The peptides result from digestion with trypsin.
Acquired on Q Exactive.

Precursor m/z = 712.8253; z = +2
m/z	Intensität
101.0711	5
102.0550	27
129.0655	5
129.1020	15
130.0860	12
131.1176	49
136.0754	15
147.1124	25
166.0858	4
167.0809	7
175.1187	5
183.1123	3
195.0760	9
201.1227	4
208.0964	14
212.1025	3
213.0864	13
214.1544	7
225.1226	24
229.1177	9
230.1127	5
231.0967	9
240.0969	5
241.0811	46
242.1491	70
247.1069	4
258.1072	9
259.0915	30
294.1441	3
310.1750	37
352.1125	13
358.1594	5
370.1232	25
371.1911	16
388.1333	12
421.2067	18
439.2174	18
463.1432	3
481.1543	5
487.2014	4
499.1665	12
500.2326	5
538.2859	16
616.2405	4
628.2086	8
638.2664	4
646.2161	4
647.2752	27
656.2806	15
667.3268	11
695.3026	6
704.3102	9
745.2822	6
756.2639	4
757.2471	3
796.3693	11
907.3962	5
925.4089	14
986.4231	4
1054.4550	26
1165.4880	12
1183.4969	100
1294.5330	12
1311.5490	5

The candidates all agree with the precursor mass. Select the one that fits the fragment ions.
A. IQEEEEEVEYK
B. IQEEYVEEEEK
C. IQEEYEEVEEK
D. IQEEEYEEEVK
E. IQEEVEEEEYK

Candidate A. For the b and y ions, the match counts are 15 for A, 9 for B, 9 for C, 10 for D and 12 for E.

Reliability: 0.98
Identified fragments: 101.0711 -> Q immonium | 102.0550 -> E immonium | 129.1020 -> y1-H2O | 130.0860 -> y1-NH3 | 136.0754 -> Y immonium | 147.1124 -> y1 | 201.1227 -> int. EV-CO | 214.1544 -> a2 | 225.1226 -> b2-NH3 | 229.1177 -> int. EV | 230.1127 -> int. QE-CO | 231.0967 -> int. EE-CO | 240.0969 -> int. QE-H2O | 241.0811 -> int. EE-H2O | 242.1491 -> b2 | 258.1072 -> int. QE | 259.0915 -> int. EE | 310.1750 -> y2 | 358.1594 -> int. EEV | 370.1232 -> int. EEE-H2O | 371.1911 -> b3 | 388.1333 -> int. EEE | 421.2067 -> y3-H2O | 439.2174 -> y3 | 487.2014 -> int. EEEV | 500.2326 -> b4 | 538.2859 -> y4 | 647.2752 -> y10-H2O++ | 656.2806 -> y10++ | 667.3268 -> y5 | 704.3102 -> parent-NH3++ | 796.3693 -> y6 | 907.3962 -> y7-H2O | 925.4089 -> y7 | 986.4231 -> b8 | 1054.4550 -> y8 | 1165.4880 -> y9-H2O | 1183.4969 -> y9 | 1294.5330 -> y10-NH3 | 1311.5490 -> y10